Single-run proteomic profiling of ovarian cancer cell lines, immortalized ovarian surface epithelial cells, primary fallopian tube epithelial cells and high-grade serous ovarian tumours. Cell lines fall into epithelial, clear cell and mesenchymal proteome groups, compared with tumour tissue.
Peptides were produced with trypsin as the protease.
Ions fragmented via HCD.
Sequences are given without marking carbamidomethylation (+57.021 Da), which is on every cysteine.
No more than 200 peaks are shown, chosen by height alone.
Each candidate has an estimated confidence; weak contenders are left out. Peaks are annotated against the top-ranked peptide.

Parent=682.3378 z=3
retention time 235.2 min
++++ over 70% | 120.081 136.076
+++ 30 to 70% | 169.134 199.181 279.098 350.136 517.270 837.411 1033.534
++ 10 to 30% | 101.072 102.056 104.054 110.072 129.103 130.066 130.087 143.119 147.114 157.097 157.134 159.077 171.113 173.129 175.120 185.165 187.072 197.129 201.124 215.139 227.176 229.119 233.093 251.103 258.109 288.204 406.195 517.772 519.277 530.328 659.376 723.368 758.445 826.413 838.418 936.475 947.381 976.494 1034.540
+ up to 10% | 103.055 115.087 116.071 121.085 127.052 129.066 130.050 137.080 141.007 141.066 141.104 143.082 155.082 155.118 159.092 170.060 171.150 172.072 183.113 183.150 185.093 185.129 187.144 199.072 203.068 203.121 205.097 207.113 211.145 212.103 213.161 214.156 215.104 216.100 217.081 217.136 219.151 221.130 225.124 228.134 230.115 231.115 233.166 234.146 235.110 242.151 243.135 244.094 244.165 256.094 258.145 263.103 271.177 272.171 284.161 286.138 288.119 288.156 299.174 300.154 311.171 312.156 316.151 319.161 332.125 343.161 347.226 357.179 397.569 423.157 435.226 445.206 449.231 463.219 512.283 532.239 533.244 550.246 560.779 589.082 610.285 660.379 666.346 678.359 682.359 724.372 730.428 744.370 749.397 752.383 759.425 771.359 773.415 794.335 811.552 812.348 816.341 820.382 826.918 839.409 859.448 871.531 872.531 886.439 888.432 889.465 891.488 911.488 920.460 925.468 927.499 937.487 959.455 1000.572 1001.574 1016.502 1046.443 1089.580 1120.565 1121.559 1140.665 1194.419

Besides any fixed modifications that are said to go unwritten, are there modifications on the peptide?
None.

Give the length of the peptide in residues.
Residue count: 19.

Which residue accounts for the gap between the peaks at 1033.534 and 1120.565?
For a gap of 87.031, the match is serine (S), with residue mass 87.032.

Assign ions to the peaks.
F immonium 120.081
Y immonium 136.076
y8 837.411
y10 1033.534
b3 350.136
PV-CO internal 169.134
b2 279.098
y10^2 517.270
y10 iso1 1034.540
y7 723.368
y1-H2O 129.103
PV internal 197.129
y1 147.114
SL-CO internal 173.129
SL internal 201.124
y9 936.475
y8 iso1 838.418
y1-NH3 130.087
AI-CO internal 157.134
y4 406.195
y10^2 iso1 517.772
a2 251.103
DA-CO internal 159.077
y5 519.277
DA internal 187.072
SP-CO internal 157.097
SP internal 185.093
PVN internal 311.171
AI internal 185.129
F immonium iso1 121.085
y11 1120.565
FD internal 263.103
b7-H2O 794.335
b7 812.348
y10-NH3 1016.502
y7 iso1 724.372
y9 iso1 937.487
y3 319.161
a4 435.226
b4 463.219
y11 iso1 1121.559
y8-NH3 820.382
b4-H2O 445.206
LSG internal 258.145
GF internal 205.097
b3-H2O 332.125
y6 666.346
SL-H2O internal 183.113
DAI internal 300.154
SPV internal 284.161
DSL internal 316.151
NG internal 172.072
SLS internal 288.156
b5 610.285
FD-CO internal 235.110
Y immonium iso1 137.080
DS internal 203.068

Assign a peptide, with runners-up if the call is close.
1. YDAIFDSLSPVNGFLSGDK	0.99